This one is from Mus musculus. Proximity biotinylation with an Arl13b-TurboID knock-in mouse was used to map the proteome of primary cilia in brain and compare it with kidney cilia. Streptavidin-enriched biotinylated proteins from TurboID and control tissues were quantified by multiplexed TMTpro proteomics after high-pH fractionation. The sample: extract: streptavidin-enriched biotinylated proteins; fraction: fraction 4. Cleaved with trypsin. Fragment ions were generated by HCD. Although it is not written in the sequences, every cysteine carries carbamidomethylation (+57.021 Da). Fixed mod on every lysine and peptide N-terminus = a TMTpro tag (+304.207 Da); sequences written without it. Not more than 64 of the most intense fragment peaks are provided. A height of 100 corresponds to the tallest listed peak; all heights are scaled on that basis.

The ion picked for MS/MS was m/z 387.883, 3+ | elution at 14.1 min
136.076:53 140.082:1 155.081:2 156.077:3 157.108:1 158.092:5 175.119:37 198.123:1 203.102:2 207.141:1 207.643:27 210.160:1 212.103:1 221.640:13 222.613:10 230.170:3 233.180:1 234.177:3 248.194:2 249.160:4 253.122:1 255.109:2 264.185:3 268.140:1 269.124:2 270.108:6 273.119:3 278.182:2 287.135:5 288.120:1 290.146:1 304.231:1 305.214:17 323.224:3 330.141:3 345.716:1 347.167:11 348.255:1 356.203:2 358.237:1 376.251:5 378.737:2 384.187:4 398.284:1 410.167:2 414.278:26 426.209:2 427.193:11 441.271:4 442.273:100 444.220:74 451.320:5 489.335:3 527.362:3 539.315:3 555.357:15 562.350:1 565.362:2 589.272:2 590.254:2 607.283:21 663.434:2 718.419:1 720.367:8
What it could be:
1. HIYPGDR (secure)
PTMs: only the fixed ones; Chemical formula: C46[13C]7H81N13[15N]2O14; Explained intensity: 80%; Cleavages seen: 6 of 6; Species: Mus musculus
Annotation: 175.12 -> y1; 290.15 -> y2; 347.17 -> y3; 444.22 -> y4; 222.61 -> y4 2+; 607.28 -> y5; 720.37 -> y6; 442.27 -> b1; 221.64 -> b1 2+; 555.36 -> b2; 278.18 -> b2 2+; 718.42 -> b3; 157.11 -> y1-H2O; 158.09 -> y1-NH3; 273.12 -> y2-NH3; 330.14 -> y3-NH3; 426.21 -> y4-H2O; 427.19 -> y4-NH3; 589.27 -> y5-H2O; 590.25 -> y5-NH3; 414.28 -> a1; 527.36 -> a2; 155.08 -> PG internal; 270.11 -> PGD internal; 136.08 -> immonium Y; 305.21 -> intact tag